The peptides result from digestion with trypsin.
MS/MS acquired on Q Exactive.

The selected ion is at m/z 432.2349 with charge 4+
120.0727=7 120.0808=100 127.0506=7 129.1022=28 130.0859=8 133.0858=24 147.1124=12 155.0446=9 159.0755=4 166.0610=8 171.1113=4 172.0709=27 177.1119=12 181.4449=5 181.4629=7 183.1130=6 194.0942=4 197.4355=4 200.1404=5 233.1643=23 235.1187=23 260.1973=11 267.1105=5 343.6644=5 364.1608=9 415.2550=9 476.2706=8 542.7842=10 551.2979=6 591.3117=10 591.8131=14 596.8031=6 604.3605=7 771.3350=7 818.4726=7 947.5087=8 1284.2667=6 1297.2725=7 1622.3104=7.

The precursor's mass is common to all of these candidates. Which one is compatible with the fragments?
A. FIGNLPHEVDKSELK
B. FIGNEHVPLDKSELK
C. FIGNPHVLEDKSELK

A.

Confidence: near certain
Labelled peaks: 120.0808: Imm-F, 129.1022: y1-18, 130.0859: y1-17, 147.1124: y1, 171.1113: int. IG, 172.0709: int. GN, 233.1643: a2, 235.1187: int. PH, 260.1973: y2, 267.1105: int. HE, 364.1608: int. PHE, 476.2706: y4, 542.7842: y9^2, 591.3117: y10^2, 591.8131: y10^2+i, 604.3605: y5, 818.4726: y7, 947.5087: y8